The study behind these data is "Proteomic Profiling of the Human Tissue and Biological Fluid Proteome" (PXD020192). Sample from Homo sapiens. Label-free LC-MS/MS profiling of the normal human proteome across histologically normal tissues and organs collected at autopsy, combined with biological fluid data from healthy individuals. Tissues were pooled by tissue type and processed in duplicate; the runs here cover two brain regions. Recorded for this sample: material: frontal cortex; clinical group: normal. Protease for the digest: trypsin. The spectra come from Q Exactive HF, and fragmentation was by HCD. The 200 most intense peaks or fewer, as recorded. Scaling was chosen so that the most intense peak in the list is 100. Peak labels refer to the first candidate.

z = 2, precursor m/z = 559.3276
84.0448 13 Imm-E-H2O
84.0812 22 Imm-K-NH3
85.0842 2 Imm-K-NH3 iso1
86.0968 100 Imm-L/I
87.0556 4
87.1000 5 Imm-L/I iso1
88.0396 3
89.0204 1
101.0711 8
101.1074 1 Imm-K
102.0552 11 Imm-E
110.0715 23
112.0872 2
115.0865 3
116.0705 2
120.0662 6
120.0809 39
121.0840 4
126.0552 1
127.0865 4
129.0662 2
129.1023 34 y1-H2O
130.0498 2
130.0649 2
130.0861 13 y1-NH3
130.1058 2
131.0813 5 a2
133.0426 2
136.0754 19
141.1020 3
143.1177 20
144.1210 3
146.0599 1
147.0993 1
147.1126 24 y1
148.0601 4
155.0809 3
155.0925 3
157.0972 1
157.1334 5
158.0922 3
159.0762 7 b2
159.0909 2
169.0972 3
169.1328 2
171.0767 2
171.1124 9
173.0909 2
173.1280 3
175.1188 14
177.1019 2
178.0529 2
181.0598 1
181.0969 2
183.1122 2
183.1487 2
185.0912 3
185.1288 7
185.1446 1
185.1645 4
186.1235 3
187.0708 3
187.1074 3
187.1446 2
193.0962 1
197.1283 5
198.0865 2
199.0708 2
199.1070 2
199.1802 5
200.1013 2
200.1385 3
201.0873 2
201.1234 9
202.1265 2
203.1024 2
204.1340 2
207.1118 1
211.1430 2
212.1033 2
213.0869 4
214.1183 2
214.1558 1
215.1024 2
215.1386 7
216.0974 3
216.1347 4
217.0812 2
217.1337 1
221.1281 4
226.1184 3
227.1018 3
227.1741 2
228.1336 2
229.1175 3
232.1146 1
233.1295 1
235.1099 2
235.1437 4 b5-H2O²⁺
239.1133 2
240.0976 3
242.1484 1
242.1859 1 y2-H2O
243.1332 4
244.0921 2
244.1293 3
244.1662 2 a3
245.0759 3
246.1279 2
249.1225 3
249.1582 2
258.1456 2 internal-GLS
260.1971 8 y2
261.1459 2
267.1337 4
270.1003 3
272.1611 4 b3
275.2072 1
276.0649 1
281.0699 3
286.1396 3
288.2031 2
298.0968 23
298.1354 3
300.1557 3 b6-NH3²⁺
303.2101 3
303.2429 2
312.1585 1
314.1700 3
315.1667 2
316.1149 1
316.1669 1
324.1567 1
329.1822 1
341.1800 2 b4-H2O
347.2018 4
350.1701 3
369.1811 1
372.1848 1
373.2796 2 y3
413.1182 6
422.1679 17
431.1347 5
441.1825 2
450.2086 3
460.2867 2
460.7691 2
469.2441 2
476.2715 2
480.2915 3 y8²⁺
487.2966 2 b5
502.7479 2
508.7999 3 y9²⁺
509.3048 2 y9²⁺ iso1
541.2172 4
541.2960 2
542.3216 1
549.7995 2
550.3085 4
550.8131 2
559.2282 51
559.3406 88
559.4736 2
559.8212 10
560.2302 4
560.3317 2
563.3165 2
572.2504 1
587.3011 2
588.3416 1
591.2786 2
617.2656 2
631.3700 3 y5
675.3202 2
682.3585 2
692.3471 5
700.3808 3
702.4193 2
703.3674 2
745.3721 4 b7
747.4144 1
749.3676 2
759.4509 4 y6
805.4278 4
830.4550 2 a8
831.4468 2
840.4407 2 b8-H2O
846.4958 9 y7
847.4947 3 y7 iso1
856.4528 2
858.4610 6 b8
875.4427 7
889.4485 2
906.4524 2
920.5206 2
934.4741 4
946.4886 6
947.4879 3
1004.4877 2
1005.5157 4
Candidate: TGLSKEELLK
Chance of being right: 99%
Modified residues: none | Chemical formula: C49H88N12O17 | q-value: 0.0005 | Neutral mass: 1116.641 Da | Specificity: one end was not made by the enzyme